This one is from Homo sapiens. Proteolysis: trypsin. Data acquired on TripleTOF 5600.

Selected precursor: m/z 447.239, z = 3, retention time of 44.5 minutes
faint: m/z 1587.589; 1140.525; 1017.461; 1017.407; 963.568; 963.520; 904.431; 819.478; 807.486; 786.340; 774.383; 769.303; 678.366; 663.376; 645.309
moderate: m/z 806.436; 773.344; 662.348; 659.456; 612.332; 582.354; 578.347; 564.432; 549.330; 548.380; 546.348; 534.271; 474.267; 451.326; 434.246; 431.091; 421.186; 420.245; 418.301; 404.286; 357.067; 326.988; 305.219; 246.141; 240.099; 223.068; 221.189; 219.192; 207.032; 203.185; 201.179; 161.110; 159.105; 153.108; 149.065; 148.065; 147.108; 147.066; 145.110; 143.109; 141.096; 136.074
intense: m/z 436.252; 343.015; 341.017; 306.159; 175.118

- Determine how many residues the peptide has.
  Its length is 8 residues.

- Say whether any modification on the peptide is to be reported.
  Yes, the peptide bears an iTRAQ 8-plex tag on the N-terminus.

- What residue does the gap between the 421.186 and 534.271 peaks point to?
  The match is leucine or isoleucine (L/I): gap 113.085, residue mass 113.084.

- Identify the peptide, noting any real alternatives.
  (+304.21)-MLEQLDMR, 0.99

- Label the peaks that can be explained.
  175.118 y1; 306.159 y2; 421.186 y3; 534.271 y4; 436.252 b1; 549.330 b2; 806.436 b4; 645.309 y5-NH3

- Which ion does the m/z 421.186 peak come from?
  It is y3 at m/z 421.186: the last 3 residues (DMR), charge 1+.

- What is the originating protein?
  ATP-dependent RNA helicase DDX39A (DDX39A, O00148), residues 200 to 207 (not unique: other genes encoding it, 1).

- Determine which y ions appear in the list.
  y1, y2, y3 and y4.

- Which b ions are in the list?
  b1, b2 and b4.